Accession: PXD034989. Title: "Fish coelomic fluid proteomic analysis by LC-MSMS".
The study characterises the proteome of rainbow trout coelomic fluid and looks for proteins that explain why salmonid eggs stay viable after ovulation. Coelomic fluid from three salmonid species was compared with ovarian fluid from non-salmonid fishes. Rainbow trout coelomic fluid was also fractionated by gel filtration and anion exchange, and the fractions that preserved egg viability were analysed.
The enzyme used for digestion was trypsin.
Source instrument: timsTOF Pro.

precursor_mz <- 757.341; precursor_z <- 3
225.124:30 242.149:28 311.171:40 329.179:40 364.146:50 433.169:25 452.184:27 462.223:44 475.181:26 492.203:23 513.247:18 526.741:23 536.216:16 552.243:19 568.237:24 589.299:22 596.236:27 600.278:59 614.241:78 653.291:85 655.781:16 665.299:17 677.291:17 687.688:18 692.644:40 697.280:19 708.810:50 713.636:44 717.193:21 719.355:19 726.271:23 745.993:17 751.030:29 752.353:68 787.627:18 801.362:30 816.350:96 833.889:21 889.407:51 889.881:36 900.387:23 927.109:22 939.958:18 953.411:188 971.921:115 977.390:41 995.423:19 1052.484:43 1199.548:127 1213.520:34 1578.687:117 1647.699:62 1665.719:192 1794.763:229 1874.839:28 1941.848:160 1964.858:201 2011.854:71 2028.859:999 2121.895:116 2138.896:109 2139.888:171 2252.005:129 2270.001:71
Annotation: y4 (552.243), y5 +T (653.291), y6 +Y (816.350), y7 +H (953.411), y8 +V (1052.484), y8 2+ (526.741), y9 +F (1199.548), y9 2+ (600.278), y12 +YSE (1578.687), y13 +S (1665.719), y14 +E (1794.763), y16 +SF (2028.859), b2 +LQ (242.149), b3 +S (329.179), y6-CH4SO (752.353), y13-H2O (1647.699), y16-CH4SO (1964.858), y17-H2O (2138.896), y17-NH3 (2139.888), b2-NH3 (225.124), b3-H2O (311.171), parent (2270.001), internal SFE (364.146), internal EFVH (513.247)
Sequence: LQSFESYSEFVHYTM[+15.9949]TER [99%]
Molecular formula: C101H144N24O34S
Theoretical neutral mass: 2268.9997 Da
Measured neutral mass: 2269.001 Da